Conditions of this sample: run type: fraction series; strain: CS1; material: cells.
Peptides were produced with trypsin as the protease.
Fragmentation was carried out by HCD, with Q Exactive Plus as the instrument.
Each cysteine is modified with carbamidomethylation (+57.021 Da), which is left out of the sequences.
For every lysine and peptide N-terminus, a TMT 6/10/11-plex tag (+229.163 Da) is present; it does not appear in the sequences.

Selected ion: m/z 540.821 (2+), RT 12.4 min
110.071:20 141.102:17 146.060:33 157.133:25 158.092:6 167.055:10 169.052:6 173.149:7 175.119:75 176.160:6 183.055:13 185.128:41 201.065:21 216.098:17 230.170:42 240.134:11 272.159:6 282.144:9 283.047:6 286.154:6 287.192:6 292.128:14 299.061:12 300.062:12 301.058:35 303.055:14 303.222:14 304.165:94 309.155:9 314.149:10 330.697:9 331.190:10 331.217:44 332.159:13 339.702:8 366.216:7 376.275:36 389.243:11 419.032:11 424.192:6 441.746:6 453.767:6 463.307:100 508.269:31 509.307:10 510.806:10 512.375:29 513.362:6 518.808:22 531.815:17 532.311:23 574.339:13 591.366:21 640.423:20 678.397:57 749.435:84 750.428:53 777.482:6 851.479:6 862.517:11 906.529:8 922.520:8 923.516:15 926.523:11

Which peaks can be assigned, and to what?
110.071: imm. H, 158.092: y1-NH3, 175.119: y1, 230.170: cleaved tag, 286.154: y2-H2O, 303.222: a1, 304.165: y2, 331.217: b1, 389.243: b5(2+), 424.192: y3-NH3, 453.767: b6(2+), 513.362: a3, 531.815: precursor-H2O(2+), 532.311: precursor-NH3(2+), 640.423: b4, 750.428: y6, 777.482: b5, 906.529: b6

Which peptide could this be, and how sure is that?
TPLVHER
Est. probability: 85%